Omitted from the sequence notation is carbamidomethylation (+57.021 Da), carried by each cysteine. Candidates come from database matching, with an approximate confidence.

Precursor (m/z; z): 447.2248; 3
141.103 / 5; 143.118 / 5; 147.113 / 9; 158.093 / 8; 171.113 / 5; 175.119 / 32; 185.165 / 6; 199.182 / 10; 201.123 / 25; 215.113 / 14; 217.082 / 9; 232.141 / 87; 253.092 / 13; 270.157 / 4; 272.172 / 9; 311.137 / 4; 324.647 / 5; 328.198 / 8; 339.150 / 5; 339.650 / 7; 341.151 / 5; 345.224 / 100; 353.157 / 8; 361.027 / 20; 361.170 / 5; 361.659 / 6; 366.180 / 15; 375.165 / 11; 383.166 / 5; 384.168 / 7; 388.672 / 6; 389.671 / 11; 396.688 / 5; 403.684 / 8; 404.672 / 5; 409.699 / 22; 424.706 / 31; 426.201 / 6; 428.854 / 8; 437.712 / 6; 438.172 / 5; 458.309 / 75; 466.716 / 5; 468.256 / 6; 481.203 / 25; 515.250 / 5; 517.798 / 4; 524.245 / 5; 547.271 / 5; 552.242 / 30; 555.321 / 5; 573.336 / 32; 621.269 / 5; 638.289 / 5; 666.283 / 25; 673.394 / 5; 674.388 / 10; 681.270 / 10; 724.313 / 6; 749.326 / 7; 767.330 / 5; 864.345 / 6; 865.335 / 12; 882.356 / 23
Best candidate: DLHDANTDLIGR
Estimated confidence: high, 99%
Modified residues: none; Mass error: -0.2 ppm; Backbone bonds with an ion: 9 of 11; Observed mass: 1338.653 Da
Peak labels:
141.103 / 5 = none; 143.118 / 5 = int IG-28; 147.113 / 9 = none; 158.093 / 8 = y1-17; 171.113 / 5 = int IG; 175.119 / 32 = y1; 185.165 / 6 = none; 199.182 / 10 = none; 201.123 / 25 = a2; 215.113 / 14 = y2-17; 217.082 / 9 = int TD; 232.141 / 87 = y2; 253.092 / 13 = int HD; 270.157 / 4 = none; 272.172 / 9 = none; 311.137 / 4 = none; 324.647 / 5 = none; 328.198 / 8 = y3-17; 339.150 / 5 = none; 339.650 / 7 = none; 341.151 / 5 = none; 345.224 / 100 = y3; 353.157 / 8 = none; 361.027 / 20 = none; 361.170 / 5 = none; 361.659 / 6 = none; 366.180 / 15 = b3; 375.165 / 11 = b7-18^2; 383.166 / 5 = none; 384.168 / 7 = b7^2; 388.672 / 6 = none; 389.671 / 11 = none; 396.688 / 5 = none; 403.684 / 8 = none; 404.672 / 5 = none; 409.699 / 22 = none; 424.706 / 31 = none; 426.201 / 6 = none; 428.854 / 8 = none; 437.712 / 6 = none; 438.172 / 5 = int HDAN; 458.309 / 75 = y4; 466.716 / 5 = none; 468.256 / 6 = none; 481.203 / 25 = b4; 515.250 / 5 = none; 517.798 / 4 = none; 524.245 / 5 = a5; 547.271 / 5 = y10-18^2; 552.242 / 30 = b5; 555.321 / 5 = y5-18; 573.336 / 32 = y5; 621.269 / 5 = none; 638.289 / 5 = a6; 666.283 / 25 = b6; 673.394 / 5 = none; 674.388 / 10 = y6; 681.270 / 10 = none; 724.313 / 6 = none; 749.326 / 7 = b7-18; 767.330 / 5 = b7; 864.345 / 6 = b8-18; 865.335 / 12 = b8-17; 882.356 / 23 = b8

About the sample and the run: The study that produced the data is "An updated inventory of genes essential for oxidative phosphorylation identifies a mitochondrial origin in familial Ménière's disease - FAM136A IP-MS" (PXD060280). The sample analysed here came from Homo sapiens. enzyme=trypsin. Instrument used: Orbitrap Exploris 480. Fragmentation used: HCD.